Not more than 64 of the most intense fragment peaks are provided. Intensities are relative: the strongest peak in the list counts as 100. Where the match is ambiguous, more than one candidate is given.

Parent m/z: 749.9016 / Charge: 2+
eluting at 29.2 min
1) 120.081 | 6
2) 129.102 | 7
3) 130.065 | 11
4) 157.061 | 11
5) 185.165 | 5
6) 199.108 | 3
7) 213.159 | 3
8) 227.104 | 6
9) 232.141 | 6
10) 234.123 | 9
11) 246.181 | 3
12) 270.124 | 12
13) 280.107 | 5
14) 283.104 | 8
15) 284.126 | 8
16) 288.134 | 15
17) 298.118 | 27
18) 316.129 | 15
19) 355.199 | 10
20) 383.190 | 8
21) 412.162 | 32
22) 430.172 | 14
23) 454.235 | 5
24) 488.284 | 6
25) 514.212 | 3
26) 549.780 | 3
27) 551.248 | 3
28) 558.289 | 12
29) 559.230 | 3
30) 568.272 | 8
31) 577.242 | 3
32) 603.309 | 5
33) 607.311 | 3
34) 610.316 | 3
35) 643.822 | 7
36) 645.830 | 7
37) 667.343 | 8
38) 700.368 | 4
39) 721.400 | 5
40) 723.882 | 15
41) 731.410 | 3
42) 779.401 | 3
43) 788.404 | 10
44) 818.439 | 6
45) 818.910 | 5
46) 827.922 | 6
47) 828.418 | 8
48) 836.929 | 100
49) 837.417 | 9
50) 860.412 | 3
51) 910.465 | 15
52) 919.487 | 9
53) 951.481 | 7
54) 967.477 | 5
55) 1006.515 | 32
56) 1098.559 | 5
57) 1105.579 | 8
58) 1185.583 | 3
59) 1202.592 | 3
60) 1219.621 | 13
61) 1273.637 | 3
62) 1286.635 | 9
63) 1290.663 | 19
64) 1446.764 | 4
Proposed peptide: VLSTFTEFKVDGR (prob. 0.90)
PTMs: none
Molecular formula: C68H107N17O21
Precursor mass error: +3.9 ppm
Taxon: Cellulophaga lytica
Precursor neutral mass: 1497.789 Da
Stretches of unproven order: S3-T4, T6-E7, F8-D11, G12-R13
Fragment ions:
1) 120.081 | 6 "Imm-F"
2) 129.102 | 7 "?"
3) 130.065 | 11 "?"
4) 157.061 | 11 "?"
5) 185.165 | 5 "a2"
6) 199.108 | 3 "?"
7) 213.159 | 3 "b2"
8) 227.104 | 6 "?"
9) 232.141 | 6 "y2"
10) 234.123 | 9 "?"
11) 246.181 | 3 "?"
12) 270.124 | 12 "?"
13) 280.107 | 5 "?"
14) 283.104 | 8 "?"
15) 284.126 | 8 "?"
16) 288.134 | 15 "?"
17) 298.118 | 27 "?"
18) 316.129 | 15 "?"
19) 355.199 | 10 "?"
20) 383.190 | 8 "?"
21) 412.162 | 32 "?"
22) 430.172 | 14 "?"
23) 454.235 | 5 "?"
24) 488.284 | 6 "?"
25) 514.212 | 3 "?"
26) 549.780 | 3 "y9^2+"
27) 551.248 | 3 "?"
28) 558.289 | 12 "?"
29) 559.230 | 3 "?"
30) 568.272 | 8 "?"
31) 577.242 | 3 "?"
32) 603.309 | 5 "?"
33) 607.311 | 3 "?"
34) 610.316 | 3 "?"
35) 643.822 | 7 "y11^2+"
36) 645.830 | 7 "?"
37) 667.343 | 8 "?"
38) 700.368 | 4 "y12^2+"
39) 721.400 | 5 "y6"
40) 723.882 | 15 "?"
41) 731.410 | 3 "?"
42) 779.401 | 3 "?"
43) 788.404 | 10 "?"
44) 818.439 | 6 "?"
45) 818.910 | 5 "?"
46) 827.922 | 6 "?"
47) 828.418 | 8 "?"
48) 836.929 | 100 "?"
49) 837.417 | 9 "?"
50) 860.412 | 3 "?"
51) 910.465 | 15 "?"
52) 919.487 | 9 "?"
53) 951.481 | 7 "y8"
54) 967.477 | 5 "?"
55) 1006.515 | 32 "?"
56) 1098.559 | 5 "y9"
57) 1105.579 | 8 "?"
58) 1185.583 | 3 "?"
59) 1202.592 | 3 "?"
60) 1219.621 | 13 "?"
61) 1273.637 | 3 "?"
62) 1286.635 | 9 "y11"
63) 1290.663 | 19 "?"
64) 1446.764 | 4 "?"
Likely co-fragmented peptide: EWNFPEGVANVSTSKDQNVK (3+, m/z 750.37): 246.18 is y2, 316.13 is b2, 430.17 is b3, 488.28 is y4, 577.24 is b4, 603.31 is y5, 818.44 is y7, 919.49 is y8, 1006.52 is y9, 1105.58 is y10, 1219.62 is y11, 1290.66 is y12

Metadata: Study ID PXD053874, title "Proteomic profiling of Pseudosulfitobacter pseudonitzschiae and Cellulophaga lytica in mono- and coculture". Species listed for the study: Cellulophaga lytica and Pseudosulfitobacter pseudonitzschiae. For digestion, trypsin was used. Instrument and fragmentation method: Orbitrap Exploris 480, HCD.